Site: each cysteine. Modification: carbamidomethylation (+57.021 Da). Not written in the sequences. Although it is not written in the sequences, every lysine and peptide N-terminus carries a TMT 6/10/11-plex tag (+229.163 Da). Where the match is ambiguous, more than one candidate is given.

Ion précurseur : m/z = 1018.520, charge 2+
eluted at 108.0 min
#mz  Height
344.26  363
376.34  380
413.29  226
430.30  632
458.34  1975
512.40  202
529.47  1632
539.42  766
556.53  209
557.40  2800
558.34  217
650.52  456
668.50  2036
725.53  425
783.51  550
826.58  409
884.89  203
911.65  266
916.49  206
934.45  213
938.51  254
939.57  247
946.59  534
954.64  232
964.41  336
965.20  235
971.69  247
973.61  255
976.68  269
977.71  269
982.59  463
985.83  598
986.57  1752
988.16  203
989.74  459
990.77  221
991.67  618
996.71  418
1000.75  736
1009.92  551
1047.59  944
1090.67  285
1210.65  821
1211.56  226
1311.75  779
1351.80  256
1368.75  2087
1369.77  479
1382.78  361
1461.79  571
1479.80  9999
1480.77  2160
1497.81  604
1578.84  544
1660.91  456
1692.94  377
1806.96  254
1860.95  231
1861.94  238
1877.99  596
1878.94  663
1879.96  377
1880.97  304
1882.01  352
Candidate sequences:
* NNVPATYTYDEYK, probability 0.99
Organism: Mus musculus; Observed mass: 2035.025 Da; Residues the ladder does not order: none
Fragment annotation: 376.34 (y(1)), 668.50 (y(3)), 783.51 (y(4)), 946.59 (y(5)), 1047.59 (y(6)), 1210.65 (y(7)), 1311.75 (y(8)), 1382.78 (y(9)), 1479.80 (y(10)), 1578.84 (y(11)), 1692.94 (y(12)), 344.26 (b(1)), 458.34 (b(2)), 557.40 (b(3)), 725.53 (b(5)), 826.58 (b(6)), 989.74 (b(7)), 1090.67 (b(8)), 1368.75 (b(10)), 1497.81 (b(11)), 1660.91 (b(12)), 650.52 (y(3)-H2O), 1461.79 (y(10)-H2O), 971.69 (b(7)-H2O), 1351.80 (b(10)-NH3), 430.30 (a(2)), 529.47 (a(3)), 558.34 (b(3)+i), 990.77 (b(7)+i), 1211.56 (y(7)+i), 1369.77 (b(10)+i)

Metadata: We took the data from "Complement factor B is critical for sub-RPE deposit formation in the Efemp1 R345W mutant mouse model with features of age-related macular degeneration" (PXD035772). The sample analysed here came from Mus musculus. Enzymatic digestion was performed using trypsin. The instrument in this experiment was Orbitrap Fusion Lumos; ions were fragmented by CID. Low-resolution MS/MS; allow 0.5 m/z on fragment masses.